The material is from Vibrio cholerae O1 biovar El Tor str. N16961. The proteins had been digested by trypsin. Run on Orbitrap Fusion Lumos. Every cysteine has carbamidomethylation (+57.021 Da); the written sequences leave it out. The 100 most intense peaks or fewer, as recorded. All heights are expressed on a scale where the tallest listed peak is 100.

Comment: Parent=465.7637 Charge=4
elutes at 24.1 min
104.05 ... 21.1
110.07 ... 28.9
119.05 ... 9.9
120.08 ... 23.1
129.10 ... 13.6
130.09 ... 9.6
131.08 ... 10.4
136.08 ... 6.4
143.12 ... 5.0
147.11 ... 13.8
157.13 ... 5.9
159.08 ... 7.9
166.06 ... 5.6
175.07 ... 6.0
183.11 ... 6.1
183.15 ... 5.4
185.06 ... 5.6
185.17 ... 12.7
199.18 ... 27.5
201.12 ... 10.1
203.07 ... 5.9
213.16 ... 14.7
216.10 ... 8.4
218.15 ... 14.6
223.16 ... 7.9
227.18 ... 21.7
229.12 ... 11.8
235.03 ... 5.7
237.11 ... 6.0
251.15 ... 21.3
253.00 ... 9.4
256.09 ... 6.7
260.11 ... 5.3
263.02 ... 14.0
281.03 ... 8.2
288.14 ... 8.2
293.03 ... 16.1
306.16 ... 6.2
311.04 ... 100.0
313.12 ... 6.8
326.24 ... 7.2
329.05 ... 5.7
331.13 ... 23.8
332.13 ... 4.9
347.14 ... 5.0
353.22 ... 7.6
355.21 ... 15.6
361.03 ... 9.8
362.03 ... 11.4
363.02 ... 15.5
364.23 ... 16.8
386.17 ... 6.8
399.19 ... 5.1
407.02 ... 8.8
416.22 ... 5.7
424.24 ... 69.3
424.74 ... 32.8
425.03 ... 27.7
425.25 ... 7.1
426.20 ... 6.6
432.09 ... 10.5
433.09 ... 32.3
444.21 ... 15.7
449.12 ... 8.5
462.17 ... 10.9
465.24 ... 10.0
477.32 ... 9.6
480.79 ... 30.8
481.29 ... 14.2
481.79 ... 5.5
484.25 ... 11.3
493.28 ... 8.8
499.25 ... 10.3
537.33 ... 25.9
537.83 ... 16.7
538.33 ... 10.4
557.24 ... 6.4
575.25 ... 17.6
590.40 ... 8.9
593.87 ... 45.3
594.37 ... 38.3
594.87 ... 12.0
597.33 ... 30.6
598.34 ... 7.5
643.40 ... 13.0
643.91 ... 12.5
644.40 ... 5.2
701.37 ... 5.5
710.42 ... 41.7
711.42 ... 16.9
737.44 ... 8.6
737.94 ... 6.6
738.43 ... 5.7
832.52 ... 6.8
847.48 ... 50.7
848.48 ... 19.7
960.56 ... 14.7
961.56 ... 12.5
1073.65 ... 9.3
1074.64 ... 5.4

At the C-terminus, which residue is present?
Lysine, symbol K.

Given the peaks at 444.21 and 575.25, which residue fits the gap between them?
The gap comes to 131.04. The residue that fits is methionine (M), residue mass 131.04.

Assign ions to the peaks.
147.11 [y1]; 218.15 [y2]; 355.21 [y3]; 484.25 [y4]; 597.33 [y5]; 710.42 [y6]; 847.48 [y7]; 424.24 [y7²⁺]; 960.56 [y8]; 480.79 [y8²⁺]; 1073.65 [y9]; 537.33 [y9²⁺]; 593.87 [y10²⁺]; 643.40 [y11²⁺]; 737.44 [y13²⁺]; 229.12 [b2]; 444.21 [b5]; 575.25 [b6]; 129.10 [y1-H2O]; 130.09 [y1-NH3]; 426.20 [b5-H2O]; 557.24 [b6-H2O]; 201.12 [a2]; 416.22 [a5]; 131.08 [int SA-CO]; 159.08 [int SA]; 175.07 [int DS-CO]; 185.06 [int DS-H2O]; 185.17 [int VL-CO]; 199.18 [int LL-CO]; 203.07 [int DS]; 213.16 [int VL]; 216.10 [int SAG]; 223.16 [int IH-CO]; 227.18 [int LL]; 251.15 [int IH]; 260.11 [int AGM]; 288.14 [int GMV]; 326.24 [int VLL]; 331.13 [int DSAG]; 347.14 [int SAGM]; 364.23 [int LIH]; 477.32 [int LLIH]; 493.28 [int HLIE]; 104.05 [imm M]; 110.07 [imm H]; 332.13 [int DSAG iso1]; 424.74 [y7²⁺ iso1]; 425.25 [y7²⁺ iso2]; 481.29 [y8²⁺ iso1]; 481.79 [y8²⁺ iso2]; 537.83 [y9²⁺ iso1]; 538.33 [y9²⁺ iso2]; 594.37 [y10²⁺ iso1]; 594.87 [y10²⁺ iso2]; 598.34 [y5 iso1]; 643.91 [y11²⁺ iso1]; 644.40 [y11²⁺ iso2]; 711.42 [y6 iso1]; 737.94 [y13²⁺ iso1]; 738.43 [y13²⁺ iso2]; 848.48 [y7 iso1]; 961.56 [y8 iso1]

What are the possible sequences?
IDSAGMVLLIHLIEHAK
Match confidence: 99%
Competing matches: none in contention